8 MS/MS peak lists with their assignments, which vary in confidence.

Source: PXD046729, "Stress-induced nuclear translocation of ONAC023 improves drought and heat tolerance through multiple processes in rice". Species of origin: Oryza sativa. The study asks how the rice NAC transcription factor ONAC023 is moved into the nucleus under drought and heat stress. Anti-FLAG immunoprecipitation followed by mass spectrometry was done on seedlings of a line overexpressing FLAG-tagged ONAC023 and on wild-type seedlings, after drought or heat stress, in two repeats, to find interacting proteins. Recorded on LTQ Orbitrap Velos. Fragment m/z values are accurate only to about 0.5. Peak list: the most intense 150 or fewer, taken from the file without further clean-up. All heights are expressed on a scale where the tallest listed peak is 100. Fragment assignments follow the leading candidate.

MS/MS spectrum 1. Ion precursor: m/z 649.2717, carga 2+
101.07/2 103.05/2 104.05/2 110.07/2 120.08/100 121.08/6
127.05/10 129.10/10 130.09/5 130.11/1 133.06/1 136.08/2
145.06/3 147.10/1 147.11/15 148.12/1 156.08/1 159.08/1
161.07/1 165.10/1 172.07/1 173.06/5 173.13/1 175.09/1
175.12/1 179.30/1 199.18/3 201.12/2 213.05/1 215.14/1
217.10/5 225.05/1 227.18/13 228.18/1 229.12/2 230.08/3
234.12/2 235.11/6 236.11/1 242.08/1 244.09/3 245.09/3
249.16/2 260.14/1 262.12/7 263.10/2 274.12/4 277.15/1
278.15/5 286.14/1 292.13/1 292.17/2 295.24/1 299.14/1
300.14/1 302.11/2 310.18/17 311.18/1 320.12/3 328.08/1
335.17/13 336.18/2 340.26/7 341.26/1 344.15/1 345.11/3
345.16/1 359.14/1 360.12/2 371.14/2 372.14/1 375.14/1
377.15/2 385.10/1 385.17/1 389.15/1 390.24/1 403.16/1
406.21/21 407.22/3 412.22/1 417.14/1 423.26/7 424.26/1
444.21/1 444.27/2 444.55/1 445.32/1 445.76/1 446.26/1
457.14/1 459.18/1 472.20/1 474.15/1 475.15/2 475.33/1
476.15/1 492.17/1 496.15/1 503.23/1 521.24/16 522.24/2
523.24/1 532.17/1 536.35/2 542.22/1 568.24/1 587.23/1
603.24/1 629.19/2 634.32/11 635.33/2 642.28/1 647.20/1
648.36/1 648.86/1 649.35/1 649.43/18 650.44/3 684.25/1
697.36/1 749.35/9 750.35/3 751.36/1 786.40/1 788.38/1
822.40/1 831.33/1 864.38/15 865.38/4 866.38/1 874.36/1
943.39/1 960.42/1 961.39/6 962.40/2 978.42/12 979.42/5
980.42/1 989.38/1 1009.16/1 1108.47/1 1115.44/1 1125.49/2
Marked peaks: -
ID: unassigned

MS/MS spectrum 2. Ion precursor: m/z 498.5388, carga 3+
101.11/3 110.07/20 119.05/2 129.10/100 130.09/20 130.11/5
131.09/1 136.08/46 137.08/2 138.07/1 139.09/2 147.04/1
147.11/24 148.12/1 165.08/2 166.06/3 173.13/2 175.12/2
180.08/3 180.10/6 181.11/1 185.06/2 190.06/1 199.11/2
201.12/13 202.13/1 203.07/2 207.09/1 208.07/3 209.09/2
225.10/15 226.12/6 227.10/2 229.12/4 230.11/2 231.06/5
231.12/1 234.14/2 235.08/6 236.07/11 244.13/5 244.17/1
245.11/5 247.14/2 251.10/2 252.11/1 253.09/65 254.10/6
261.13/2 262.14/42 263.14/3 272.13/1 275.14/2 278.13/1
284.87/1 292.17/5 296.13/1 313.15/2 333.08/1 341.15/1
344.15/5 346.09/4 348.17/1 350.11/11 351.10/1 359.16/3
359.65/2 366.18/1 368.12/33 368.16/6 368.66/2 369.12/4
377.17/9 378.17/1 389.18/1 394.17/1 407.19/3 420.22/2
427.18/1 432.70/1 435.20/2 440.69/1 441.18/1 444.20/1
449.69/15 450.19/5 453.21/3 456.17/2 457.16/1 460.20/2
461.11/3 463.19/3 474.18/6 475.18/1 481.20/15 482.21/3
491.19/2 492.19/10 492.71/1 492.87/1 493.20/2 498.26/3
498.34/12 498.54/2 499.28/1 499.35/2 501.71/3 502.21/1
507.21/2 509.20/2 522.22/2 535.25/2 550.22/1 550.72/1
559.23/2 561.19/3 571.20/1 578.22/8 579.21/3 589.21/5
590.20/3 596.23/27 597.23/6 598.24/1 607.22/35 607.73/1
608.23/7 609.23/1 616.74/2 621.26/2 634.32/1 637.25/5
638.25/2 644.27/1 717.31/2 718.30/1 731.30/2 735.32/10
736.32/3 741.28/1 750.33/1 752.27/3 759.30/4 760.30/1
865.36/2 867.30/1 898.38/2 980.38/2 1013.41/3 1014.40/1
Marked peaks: 147.11 [y1 +K], 262.14 [y2 +D], 253.09 [y4^2 +EI], 368.12 [y6^2 +DD], 559.23 [y9^2 +SDT(ph)], 463.19 [b4], 578.22 [b5 +D], 759.30 [b6 +T(ph)], 129.10 [y1-H2O], 492.19 [p-H2O^3], 136.08 [imm(Y)], 579.21 [b5 iso1], 760.30 [b6 iso1]
ID: VYLSDT(ph)DDEIDK at M+1
Confidence: very likely, 90%
Could also be: VYLS(ph)DTDDEIDK at M+1, long shot, 5%
The fragments leave the site open.
Bond coverage: 7 of 11
Order taken from the database: V1-L3, E9-I10

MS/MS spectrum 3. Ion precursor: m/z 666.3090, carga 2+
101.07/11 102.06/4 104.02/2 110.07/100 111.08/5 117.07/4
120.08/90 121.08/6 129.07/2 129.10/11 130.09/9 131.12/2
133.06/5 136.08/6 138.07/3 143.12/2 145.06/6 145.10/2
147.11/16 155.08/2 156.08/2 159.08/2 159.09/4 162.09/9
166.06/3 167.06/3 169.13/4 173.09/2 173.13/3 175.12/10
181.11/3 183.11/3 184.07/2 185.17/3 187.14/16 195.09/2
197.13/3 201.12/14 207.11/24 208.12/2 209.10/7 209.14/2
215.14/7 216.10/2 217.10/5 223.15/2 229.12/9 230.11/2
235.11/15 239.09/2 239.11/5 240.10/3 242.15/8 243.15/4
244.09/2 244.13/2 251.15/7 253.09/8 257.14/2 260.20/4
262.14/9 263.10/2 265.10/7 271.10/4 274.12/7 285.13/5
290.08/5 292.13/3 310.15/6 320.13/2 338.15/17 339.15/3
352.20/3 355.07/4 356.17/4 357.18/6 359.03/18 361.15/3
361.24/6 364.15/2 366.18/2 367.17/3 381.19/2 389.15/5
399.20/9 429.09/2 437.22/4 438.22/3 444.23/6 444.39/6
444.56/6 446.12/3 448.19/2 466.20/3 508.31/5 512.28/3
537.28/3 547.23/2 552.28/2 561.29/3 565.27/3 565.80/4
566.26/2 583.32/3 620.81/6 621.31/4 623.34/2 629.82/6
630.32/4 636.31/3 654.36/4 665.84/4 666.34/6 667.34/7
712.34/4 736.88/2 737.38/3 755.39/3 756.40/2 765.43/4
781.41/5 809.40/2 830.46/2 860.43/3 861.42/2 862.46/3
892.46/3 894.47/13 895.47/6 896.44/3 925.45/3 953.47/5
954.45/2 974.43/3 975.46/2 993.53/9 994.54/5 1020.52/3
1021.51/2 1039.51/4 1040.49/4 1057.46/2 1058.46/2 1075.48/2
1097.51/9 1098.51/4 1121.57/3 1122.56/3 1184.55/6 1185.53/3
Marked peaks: -
ID: unidentified

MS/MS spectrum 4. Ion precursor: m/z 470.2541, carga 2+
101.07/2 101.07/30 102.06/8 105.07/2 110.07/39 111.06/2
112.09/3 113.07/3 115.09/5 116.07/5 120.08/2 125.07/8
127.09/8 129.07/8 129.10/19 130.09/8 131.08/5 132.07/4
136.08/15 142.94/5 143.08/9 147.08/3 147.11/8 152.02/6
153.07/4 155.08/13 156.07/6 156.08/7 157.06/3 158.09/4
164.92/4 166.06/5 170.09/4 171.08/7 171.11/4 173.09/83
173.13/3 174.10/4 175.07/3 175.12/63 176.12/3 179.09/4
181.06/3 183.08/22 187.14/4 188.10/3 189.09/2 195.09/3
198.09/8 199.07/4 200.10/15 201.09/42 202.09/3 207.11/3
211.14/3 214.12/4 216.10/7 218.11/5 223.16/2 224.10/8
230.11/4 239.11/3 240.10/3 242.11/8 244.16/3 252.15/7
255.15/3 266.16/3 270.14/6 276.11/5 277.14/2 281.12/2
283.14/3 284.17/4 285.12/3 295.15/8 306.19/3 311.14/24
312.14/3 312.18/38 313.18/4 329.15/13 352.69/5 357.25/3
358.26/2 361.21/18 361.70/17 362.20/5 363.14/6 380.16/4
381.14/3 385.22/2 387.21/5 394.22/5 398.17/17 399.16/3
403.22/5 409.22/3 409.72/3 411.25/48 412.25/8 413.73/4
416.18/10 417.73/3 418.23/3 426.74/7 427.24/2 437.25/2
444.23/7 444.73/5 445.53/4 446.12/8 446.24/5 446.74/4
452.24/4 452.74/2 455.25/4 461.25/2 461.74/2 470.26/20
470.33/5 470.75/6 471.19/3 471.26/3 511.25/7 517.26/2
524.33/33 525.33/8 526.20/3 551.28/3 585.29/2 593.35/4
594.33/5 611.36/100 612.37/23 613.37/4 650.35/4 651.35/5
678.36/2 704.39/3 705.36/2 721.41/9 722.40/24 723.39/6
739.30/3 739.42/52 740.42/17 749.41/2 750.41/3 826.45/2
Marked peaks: 147.11 [y1 +K], 244.16 [y2 +P], 411.25 [y3 +S(ph)], 611.36 [y5 +IS], 739.42 [y6 +K], 200.10 [b2 +KA], 129.10 [y1-H2O], 721.41 [y6-H2O], 722.40 [y6-NH3], 183.08 [b2-NH3], 311.14 [b3-NH3], 101.07 [a1], 412.25 [y3 iso1], 612.37 [y5 iso1], 723.39 [y6-NH3 iso1], 740.42 [y6 iso1]
ID: KAKISS(ph)PK at M+1
Confidence: toss-up, 50%
Could also be: KAKIS(ph)SPK at M+1, long shot, 35%
The fragments leave the site open.

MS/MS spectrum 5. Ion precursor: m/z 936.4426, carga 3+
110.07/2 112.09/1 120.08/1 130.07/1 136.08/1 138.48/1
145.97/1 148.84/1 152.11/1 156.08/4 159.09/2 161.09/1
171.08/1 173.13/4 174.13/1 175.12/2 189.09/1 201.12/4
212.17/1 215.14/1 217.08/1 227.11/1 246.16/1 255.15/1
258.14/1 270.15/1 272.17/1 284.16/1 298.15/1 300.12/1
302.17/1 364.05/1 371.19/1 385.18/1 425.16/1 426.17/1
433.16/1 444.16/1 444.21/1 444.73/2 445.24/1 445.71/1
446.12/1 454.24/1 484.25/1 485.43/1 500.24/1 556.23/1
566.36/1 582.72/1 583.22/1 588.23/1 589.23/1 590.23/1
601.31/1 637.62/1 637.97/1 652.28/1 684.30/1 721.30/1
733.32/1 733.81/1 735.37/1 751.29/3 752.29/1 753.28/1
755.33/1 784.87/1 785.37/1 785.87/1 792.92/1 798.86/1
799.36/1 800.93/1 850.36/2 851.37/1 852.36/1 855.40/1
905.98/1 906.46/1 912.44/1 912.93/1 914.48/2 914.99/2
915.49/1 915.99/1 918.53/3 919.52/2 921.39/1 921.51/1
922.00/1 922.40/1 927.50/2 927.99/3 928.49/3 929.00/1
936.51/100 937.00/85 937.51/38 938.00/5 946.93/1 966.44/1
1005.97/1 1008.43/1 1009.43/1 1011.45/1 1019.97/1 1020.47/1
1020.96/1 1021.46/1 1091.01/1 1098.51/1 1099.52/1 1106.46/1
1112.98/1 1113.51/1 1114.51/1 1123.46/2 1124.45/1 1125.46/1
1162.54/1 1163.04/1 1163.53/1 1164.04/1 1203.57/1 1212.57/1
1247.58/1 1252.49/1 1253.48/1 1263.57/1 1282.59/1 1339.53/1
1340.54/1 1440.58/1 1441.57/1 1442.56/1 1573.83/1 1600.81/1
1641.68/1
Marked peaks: -
ID: no peptide assigned

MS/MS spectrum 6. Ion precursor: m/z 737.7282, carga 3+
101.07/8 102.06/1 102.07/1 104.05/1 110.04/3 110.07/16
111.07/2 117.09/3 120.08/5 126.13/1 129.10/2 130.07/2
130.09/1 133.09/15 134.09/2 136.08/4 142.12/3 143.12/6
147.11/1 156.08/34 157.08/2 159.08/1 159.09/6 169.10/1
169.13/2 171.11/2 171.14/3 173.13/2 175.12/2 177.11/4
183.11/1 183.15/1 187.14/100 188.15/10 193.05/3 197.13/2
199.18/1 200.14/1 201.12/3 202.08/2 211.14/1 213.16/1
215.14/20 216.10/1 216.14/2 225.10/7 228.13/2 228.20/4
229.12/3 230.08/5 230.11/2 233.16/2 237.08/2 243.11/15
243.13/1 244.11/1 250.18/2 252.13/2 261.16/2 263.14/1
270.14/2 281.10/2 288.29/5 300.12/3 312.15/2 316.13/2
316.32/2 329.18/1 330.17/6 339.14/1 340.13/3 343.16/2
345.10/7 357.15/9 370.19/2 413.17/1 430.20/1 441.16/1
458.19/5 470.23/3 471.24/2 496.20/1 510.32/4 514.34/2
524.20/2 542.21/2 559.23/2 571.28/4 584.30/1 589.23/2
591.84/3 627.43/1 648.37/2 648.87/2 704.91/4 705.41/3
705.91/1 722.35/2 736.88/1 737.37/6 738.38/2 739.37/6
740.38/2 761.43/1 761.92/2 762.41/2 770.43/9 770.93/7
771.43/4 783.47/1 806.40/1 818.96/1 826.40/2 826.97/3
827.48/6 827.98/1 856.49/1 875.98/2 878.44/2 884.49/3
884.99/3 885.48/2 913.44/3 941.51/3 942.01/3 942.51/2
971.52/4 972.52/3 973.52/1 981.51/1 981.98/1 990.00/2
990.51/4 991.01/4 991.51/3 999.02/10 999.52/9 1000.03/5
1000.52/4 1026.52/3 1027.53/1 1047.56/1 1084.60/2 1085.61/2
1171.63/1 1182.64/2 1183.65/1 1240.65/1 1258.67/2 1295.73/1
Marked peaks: -
ID: no reliable match

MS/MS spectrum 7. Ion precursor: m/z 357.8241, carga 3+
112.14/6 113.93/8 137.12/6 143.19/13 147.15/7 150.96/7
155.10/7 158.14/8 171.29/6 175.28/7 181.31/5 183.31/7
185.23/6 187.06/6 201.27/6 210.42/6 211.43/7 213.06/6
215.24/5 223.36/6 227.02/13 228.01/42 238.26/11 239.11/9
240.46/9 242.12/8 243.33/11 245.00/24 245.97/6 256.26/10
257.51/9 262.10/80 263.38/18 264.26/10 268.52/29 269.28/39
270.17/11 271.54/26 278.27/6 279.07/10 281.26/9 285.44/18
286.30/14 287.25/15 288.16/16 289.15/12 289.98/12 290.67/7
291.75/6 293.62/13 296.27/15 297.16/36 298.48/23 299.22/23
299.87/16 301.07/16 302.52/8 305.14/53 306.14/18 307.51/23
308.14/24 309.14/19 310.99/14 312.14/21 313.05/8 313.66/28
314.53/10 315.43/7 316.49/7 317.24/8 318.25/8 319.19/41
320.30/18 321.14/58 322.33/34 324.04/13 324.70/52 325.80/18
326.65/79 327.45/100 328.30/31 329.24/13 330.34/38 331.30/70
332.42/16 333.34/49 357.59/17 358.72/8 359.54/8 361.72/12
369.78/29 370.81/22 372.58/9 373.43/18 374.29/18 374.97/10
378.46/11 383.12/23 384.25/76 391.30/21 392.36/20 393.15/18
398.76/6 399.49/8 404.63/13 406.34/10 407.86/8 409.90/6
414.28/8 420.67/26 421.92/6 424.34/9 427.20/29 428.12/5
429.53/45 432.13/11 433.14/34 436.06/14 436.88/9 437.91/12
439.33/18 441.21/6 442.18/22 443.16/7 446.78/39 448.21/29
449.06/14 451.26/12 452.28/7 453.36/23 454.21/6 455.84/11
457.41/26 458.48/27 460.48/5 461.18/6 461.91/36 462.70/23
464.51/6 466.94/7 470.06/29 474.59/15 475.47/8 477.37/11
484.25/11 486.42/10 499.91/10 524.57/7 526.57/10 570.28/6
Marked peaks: 147.15 [y1 +K], 262.10 [y2 +D], 319.19 [y3 +G], 442.18 [b4], 324.70 [p-H3PO4^3], 443.16 [b4 iso1]
ID: NVVET(ph)QGDK at M+2
Confidence: very likely, 85%
Could also be: NVVET(ph)Q(deam)GDK at M+1, long shot, 5%
A deamidated peptide is hard to tell from a heavier isotope of the unmodified one.
Bond coverage: 4 of 8
Order taken from the database: N1-E4, T5-Q6

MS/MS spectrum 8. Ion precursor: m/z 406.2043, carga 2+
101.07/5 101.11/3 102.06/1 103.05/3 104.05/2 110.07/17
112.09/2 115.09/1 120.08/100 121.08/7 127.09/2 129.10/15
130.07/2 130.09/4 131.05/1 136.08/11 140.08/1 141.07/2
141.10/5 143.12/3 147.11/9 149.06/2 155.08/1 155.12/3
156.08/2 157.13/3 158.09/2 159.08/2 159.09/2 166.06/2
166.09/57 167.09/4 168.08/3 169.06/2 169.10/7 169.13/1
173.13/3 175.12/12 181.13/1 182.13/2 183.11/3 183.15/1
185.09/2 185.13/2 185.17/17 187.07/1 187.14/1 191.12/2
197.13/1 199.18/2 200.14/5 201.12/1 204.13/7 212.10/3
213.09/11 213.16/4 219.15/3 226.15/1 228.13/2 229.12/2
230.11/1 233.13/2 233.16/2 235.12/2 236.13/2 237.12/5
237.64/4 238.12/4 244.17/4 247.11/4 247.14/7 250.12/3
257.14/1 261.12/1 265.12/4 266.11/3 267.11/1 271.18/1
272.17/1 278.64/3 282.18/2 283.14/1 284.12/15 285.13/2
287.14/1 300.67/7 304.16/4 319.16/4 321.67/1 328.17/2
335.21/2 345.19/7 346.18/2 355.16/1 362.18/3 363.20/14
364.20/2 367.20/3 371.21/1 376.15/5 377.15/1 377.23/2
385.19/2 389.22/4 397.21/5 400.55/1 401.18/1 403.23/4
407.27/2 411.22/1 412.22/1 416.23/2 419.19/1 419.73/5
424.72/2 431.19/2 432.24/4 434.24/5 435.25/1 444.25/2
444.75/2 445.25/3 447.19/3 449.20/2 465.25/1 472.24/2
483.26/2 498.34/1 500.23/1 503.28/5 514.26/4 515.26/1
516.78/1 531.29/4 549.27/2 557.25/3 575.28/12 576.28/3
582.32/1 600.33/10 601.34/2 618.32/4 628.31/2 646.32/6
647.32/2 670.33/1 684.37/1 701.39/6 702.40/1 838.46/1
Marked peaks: -
ID: no reliable match